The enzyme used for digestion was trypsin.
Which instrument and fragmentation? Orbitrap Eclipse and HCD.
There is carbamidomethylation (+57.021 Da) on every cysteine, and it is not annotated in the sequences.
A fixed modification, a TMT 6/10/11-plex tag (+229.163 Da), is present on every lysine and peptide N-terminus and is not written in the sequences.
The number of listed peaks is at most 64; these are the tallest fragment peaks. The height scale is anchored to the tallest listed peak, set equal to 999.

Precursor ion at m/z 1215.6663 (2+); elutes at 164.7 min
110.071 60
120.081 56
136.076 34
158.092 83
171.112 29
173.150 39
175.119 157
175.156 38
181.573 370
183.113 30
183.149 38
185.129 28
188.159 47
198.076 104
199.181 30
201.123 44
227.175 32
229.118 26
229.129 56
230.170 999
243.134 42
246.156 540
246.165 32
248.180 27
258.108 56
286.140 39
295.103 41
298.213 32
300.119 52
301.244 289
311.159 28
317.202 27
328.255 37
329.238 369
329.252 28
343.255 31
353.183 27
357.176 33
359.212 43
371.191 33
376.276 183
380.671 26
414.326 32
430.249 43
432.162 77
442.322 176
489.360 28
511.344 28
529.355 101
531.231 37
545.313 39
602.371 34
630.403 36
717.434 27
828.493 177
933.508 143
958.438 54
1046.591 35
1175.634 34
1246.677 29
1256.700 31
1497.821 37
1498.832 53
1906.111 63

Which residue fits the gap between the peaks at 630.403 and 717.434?
Taking the difference yields 87.031, in agreement with serine (S), residue mass 87.032.

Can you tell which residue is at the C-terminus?
Arginine, written R.

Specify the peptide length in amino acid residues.
22 residues in total.

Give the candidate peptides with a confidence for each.
VLSTSTDLEAAVADALLLGDAR, probability 0.99

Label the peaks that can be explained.
y1 at 175.119, y2 at 246.156, y8 at 828.493, y15 at 1497.821, b1 at 329.238, b2 at 442.322, b3 at 529.355, b4 at 630.403, b5 at 717.434, b7 at 933.508, b8 at 1046.591, b9 at 1175.634, b10 at 1246.677, y1-NH3 at 158.092, y2-NH3 at 229.129, b3-H2O at 511.344, a1 at 301.244, a2 at 414.326, int AV at 171.112, int LS-H2O at 183.113, int AL at 185.129, int LL-CO at 199.181, int LS at 201.123, int LL at 227.175, int DL at 229.118, int LE at 243.134, int ADA at 258.108, int VAD at 286.140, int ALL at 298.213, int AVAD at 357.176, int EAAV at 371.191, whole tag at 230.170, y15 isotope at 1498.832

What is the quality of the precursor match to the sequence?
Using the theoretical m/z of 1215.6681, one obtains an error of -1.5 ppm.

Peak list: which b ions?
b1, b2, b3, b4, b5, b7, b8, b9 and b10.